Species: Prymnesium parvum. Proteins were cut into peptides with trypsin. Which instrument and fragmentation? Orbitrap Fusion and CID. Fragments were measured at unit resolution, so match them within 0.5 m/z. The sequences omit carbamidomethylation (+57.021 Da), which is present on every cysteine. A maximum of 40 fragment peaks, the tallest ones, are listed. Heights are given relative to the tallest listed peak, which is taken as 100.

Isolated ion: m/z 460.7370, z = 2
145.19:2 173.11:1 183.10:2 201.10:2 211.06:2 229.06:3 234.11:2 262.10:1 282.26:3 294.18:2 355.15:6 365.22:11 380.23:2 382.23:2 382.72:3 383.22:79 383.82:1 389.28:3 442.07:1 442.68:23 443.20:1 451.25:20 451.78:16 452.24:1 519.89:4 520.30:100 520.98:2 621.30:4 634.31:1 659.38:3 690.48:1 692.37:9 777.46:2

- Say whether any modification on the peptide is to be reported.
  None.

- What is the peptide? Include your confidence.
  EVATPEFK, 0.98

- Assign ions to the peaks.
  201.10: a2 | 229.06: b2 | 282.26: b3-18 | 294.18: y2 | 383.22: b4-18 | 451.25: precursor-18(2+) | 520.30: y4 | 621.30: y5 | 692.37: y6